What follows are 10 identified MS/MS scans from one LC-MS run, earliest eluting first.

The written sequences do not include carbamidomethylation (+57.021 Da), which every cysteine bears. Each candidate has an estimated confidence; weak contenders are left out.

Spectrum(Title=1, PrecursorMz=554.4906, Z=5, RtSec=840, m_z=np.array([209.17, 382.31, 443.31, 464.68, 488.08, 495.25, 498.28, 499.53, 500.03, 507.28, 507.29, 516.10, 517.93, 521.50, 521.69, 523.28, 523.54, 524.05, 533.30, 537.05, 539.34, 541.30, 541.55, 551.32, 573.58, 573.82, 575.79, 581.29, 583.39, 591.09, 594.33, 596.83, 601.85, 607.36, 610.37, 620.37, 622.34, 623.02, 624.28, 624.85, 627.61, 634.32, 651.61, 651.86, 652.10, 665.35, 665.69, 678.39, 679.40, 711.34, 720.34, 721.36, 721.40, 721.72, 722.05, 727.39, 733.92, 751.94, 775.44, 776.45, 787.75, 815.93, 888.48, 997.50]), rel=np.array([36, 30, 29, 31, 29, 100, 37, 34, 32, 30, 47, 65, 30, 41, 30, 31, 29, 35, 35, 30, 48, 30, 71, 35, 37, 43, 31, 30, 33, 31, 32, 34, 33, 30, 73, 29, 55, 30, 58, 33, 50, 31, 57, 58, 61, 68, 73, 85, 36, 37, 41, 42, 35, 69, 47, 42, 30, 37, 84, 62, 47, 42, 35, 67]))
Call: HVEEEGKGKDASGNKVKAEPAKIEAF - probable
Formula: C120H194N34O41; Monoisotopic mass: 2767.4141 Da; Protein's organism: Homo sapiens; Precursor neutral mass: 2767.417 Da; Order not fixed by the main ion series: H1-E4, G6-K17, A18-E19, K22-F26
Assignments: a2 209.17, y9^2 488.08, b4 495.25, y5 607.36, b5 624.28, y6 678.39, y6 M+1 679.40, y7 775.44, b19^2 997.50

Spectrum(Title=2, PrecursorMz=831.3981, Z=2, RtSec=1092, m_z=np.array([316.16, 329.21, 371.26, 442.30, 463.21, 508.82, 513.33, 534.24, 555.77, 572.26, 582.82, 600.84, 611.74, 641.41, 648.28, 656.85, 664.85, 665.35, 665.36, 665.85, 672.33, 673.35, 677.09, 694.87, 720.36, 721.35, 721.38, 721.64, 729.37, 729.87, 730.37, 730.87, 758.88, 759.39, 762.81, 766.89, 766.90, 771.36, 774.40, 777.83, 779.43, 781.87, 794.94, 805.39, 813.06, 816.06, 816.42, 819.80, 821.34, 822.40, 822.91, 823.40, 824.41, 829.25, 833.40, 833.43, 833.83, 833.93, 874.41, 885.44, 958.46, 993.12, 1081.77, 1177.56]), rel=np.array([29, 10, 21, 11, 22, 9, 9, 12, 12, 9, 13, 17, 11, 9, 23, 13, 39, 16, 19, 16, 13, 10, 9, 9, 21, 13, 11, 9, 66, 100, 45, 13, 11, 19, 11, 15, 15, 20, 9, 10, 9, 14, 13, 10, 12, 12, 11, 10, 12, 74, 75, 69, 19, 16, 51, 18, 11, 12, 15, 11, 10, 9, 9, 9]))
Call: EKLAAKNMQNAEEW - confident
Formula: C71H112N20O24S; Monoisotopic mass: 1660.7879 Da; Protein's organism: Homo sapiens; Precursor neutral mass: 1660.782 Da; Order not fixed by the main ion series: K2-L3, N7-Q9
Assignments: y2-18 316.16, b3 371.26, b4 442.30, y3 463.21, b5 513.33, y4 534.24, b6 641.41, y5 648.28, b12^2 664.85, b13^2 729.37, y13^2 766.89, precursor-18^2 822.40

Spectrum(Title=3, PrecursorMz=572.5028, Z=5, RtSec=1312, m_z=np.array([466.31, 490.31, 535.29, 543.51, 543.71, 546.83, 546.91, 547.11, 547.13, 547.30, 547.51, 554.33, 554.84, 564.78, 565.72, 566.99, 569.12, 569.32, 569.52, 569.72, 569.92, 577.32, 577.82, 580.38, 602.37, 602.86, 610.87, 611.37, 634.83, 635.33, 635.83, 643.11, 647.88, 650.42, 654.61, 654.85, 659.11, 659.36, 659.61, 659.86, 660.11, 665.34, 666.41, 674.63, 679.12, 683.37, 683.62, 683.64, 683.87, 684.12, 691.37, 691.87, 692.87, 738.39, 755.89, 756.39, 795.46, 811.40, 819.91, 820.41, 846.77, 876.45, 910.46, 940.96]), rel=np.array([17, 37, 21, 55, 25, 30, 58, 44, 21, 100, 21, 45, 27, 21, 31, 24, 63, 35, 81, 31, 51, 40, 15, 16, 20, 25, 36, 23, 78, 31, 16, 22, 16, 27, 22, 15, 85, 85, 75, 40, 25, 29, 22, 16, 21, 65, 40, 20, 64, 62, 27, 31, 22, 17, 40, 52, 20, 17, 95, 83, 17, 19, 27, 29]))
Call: KPPAQKSIQEIQELDKDDESLRKY - confident
Formula: C124H204N34O43; Monoisotopic mass: 2857.4822 Da; Protein's organism: Homo sapiens; Precursor neutral mass: 2857.478 Da; Order not fixed by the main ion series: K1-K6, S7-Q9, E13-D17, E19-L21, R22-Y24
Assignments: y3 466.31, b10^2 554.33, precursor-18^5 569.12, b11^2 610.87, b6 650.42, y12^2 755.89, y6 795.46, y13^2 819.91, y14^2 876.45, y7 910.46, y15^2 940.96

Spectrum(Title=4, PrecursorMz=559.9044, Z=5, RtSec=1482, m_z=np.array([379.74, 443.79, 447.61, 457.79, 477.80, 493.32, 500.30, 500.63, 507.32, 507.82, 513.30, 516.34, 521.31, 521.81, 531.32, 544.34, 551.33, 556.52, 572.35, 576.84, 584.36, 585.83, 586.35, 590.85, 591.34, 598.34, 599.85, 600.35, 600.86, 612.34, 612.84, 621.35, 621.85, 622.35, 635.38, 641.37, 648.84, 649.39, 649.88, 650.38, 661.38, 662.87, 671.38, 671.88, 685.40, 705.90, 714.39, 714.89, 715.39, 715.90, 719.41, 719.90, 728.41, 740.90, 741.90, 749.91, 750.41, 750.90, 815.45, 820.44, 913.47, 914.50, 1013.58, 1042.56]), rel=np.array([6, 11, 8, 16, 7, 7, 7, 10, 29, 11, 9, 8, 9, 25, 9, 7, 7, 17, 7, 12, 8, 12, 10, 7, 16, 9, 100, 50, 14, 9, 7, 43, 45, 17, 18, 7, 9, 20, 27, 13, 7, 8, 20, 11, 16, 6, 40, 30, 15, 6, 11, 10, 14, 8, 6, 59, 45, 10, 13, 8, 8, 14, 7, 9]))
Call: VGSKTREGVVQGVASVAEKTKEQASHL - probable
Formula: C118H203N37O41; Monoisotopic mass: 2794.4937 Da; Protein's organism: Homo sapiens; Precursor neutral mass: 2794.486 Da; Order not fixed by the main ion series: V1-E7, Q11-G12, A17-E18, T20-L27
Assignments: b7^2 379.74, b10^2 507.32, y9^2 521.31, precursor-18^5 556.52, y10^2 or b18^3 585.83, b12^2 599.85, y11^2 621.35, b13^2 649.39, y13^2 714.39, b15^2 728.41, y14^2 749.91, b8 815.45, y8 913.47, b9 914.50, b10 1013.58

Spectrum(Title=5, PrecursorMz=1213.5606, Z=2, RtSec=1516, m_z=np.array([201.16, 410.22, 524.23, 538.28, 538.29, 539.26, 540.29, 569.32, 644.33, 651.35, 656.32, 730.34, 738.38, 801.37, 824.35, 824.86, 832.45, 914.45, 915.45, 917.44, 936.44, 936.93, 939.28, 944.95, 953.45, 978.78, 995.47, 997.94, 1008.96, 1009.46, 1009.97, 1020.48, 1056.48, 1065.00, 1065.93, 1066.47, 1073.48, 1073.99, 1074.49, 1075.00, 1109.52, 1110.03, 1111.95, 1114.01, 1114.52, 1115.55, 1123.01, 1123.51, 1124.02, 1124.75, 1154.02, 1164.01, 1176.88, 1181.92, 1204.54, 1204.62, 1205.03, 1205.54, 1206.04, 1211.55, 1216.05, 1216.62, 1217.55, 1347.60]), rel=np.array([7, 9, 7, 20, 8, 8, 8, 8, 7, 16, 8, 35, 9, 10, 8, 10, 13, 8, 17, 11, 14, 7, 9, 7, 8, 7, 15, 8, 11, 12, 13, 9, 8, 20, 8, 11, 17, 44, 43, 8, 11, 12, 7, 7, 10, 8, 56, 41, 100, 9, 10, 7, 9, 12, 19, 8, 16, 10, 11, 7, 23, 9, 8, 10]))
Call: VQCDARAIGSASEGAQSSLQEVY - confident
Formula: C99H160N30O39S; Monoisotopic mass: 2425.1180 Da; Protein's organism: Homo sapiens; Precursor neutral mass: 2425.107 Da; Order not fixed by the main ion series: Q2-R6, G9-S12, E13-S17
Assignments: y3 410.22, y4 538.28, y5 651.35, b6 730.34, y6 738.38, b7 801.37, b8 914.45, b19^2 944.95, b21^2 1073.99, b22^2 1123.01, y22^2 1164.01, precursor-18^2 1204.54, b12 1216.62

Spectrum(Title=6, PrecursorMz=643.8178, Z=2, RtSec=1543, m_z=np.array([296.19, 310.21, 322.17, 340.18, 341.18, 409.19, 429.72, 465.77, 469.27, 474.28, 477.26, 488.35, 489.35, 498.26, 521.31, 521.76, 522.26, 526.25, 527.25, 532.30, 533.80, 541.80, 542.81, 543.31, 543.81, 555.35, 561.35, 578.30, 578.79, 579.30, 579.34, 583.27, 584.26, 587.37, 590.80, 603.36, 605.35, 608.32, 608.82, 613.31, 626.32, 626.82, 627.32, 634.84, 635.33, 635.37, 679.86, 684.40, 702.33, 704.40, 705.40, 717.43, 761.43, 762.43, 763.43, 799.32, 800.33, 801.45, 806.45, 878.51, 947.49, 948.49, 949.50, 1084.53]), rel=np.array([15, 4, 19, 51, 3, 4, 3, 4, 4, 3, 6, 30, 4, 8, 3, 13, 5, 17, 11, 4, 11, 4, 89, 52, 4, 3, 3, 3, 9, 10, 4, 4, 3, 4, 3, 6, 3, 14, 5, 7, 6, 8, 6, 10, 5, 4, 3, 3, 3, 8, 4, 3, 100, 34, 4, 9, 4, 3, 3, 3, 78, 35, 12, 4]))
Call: AMHWGTDSRLL - confident
Formula: C56H87N17O16S; Monoisotopic mass: 1285.6237 Da; Precursor neutral mass: 1285.621 Da; Order not fixed by the main ion series: S8-R9
Assignments: b3-18 322.17, b3 340.18, y8^2 474.28, y4 488.35, y4 M+1 489.35, a4 498.26, b9^2 521.76, b4 526.25, y9-18^2 533.80, y9^2 542.81, b5 583.27, y5 603.36, y10^2 608.32, precursor-18^2 634.84, b6 684.40, y6 704.40, y6 M+1 705.40, y7 761.43, y7 M+1 762.43, b7 799.32, b7 M+1 800.33, y8 947.49, y8 M+1 948.49, y9 1084.53

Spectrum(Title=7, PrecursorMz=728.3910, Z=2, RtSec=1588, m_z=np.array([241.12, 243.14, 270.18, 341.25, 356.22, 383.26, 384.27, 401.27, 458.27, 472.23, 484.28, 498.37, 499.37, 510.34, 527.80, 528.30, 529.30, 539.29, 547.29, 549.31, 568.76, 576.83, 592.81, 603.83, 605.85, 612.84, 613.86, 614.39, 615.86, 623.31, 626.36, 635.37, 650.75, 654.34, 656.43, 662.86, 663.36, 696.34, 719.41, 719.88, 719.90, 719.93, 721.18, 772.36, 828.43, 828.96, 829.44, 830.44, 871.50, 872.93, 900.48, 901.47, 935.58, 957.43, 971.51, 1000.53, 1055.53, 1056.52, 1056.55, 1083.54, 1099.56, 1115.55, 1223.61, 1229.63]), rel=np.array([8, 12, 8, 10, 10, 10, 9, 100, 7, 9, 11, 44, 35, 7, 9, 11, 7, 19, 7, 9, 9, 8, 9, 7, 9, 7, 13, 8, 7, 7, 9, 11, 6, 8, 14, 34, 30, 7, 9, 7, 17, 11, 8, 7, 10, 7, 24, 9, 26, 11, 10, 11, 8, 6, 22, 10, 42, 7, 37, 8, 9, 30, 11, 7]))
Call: LNIDESQRVPATL - confident
Formula: C62H106N18O22; Monoisotopic mass: 1454.7729 Da; Protein's organism: Homo sapiens; Precursor neutral mass: 1454.767 Da; Order not fixed by the main ion series: L1-I3, S6-Q7, R8-V9, T12-L13
Assignments: b3 341.25, y4-18 383.26, y4 401.27, b9^2 528.30, b10^2 576.83, b6-18 654.34, y6 656.43, b12^2 or y12-18^2 662.86, precursor-18^2 719.41, a7 772.36, y8 871.50, y9 1000.53, b9 1055.53, b9 M+1 1056.52, y10 1115.55, b11 1223.61

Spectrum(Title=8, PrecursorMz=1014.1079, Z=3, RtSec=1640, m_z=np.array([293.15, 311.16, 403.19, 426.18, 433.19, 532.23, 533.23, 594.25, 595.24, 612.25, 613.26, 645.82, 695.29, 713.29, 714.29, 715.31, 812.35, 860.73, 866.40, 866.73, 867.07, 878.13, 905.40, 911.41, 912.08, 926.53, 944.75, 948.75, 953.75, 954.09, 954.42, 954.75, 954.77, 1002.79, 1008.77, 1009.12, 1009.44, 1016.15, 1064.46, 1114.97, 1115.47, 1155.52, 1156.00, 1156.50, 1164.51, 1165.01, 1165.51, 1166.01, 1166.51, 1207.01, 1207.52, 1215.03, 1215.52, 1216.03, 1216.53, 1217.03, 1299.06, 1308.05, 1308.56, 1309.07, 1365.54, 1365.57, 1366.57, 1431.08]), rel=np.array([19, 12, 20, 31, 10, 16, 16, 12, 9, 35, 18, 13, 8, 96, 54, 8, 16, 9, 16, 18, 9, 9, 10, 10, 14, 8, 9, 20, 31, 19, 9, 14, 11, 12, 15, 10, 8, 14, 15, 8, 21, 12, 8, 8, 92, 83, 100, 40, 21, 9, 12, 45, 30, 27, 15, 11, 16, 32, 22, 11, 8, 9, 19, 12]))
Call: AMQEAKQQFVEYDKNSDDTVTWDEY - probable
Formula: C132H190N32O49S; Monoisotopic mass: 3039.3080 Da; Protein's organism: Homo sapiens; Precursor neutral mass: 3039.302 Da; Order not fixed by the main ion series: A1-E11, Y12-D18
Assignments: y2-18 293.15, y2 311.16, y3 426.18, y4-18 594.25, y4 612.25, y4 M+1 613.26, b11^2 645.82, y5-18 695.29, y5 713.29, y5 M+1 714.29, y6 812.35, b24^3 953.75, b18^2 1064.46, b19^2 1115.47, b20-18^2 1155.52, b20^2 1164.51, b21^2 1215.03, b22-18^2 1299.06, b22^2 1308.05, b23^2 1365.57

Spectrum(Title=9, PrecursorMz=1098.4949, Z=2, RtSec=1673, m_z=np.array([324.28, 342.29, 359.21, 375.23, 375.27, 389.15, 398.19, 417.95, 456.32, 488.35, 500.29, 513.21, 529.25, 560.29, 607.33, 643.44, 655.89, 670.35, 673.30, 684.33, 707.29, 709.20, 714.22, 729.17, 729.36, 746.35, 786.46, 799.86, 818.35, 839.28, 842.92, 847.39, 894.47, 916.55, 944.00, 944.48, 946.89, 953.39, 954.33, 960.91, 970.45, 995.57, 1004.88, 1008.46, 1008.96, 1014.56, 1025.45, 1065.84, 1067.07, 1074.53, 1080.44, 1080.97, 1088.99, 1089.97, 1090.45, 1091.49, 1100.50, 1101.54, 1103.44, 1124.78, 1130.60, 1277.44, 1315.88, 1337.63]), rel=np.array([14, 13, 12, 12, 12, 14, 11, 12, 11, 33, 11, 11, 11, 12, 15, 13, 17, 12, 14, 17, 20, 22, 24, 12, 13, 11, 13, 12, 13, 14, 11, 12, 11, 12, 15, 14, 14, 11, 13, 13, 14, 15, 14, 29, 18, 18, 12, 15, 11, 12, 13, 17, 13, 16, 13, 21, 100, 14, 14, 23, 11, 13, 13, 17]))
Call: VKLFPNSLDQTDMHGDSEY - probable
Formula: C95H142N24O34S; Monoisotopic mass: 2194.9841 Da; Protein's organism: Homo sapiens; Precursor neutral mass: 2194.975 Da; Order not fixed by the main ion series: V1-F4, P5-S7, L8-D9, Q10-T11, D12-M13, H14-G15, S17-Y19
Assignments: b3-17 324.28, y3 398.19, b4 488.35, y4 513.21, y6 707.29, b7 786.46, y8 953.39, b9 1014.56

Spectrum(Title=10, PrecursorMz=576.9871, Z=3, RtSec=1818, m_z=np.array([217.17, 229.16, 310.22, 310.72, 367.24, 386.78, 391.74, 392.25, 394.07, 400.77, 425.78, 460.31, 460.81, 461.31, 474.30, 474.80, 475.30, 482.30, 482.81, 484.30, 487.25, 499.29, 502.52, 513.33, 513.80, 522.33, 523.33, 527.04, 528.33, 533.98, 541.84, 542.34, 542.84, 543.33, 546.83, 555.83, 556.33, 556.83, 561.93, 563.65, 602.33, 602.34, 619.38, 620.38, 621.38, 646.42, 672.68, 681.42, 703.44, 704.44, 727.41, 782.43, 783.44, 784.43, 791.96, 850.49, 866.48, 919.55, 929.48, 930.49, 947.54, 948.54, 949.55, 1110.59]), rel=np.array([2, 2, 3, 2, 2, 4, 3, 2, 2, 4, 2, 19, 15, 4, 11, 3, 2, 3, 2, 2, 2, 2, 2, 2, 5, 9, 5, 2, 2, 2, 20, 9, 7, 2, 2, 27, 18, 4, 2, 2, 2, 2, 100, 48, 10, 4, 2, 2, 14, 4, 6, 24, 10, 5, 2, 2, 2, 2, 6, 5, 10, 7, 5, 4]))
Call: FKRTLGPFYPSRLF - confident
Formula: C85H125N21O18; Monoisotopic mass: 1727.9511 Da; Protein's organism: Homo sapiens; Precursor neutral mass: 1727.939 Da; Order not fixed by the main ion series: F1-K2, R3-L5, S11-F14
Assignments: y5^2 310.22, b7^2 400.77, b8^2 474.30, y8^2 513.80, y4 522.33, y9^2 542.34, b9-18^2 546.83, b9^2 555.83, y5 619.38, y5 M+1 620.38, b5 646.42, b6 703.44, b6 M+1 704.44, y12^2 727.41, y7 929.48, b8 947.54, b8 M+1 948.54, b9 1110.59

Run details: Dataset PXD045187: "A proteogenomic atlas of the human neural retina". Derived from Homo sapiens. Sample conditions: material: neural retina; clinical group: healthy (no visual impairment). The digest was prepared with chymotrypsin. Note that the instrument was timsTOF Pro 2. Fragment masses are of low resolution, good to about 0.5 m/z.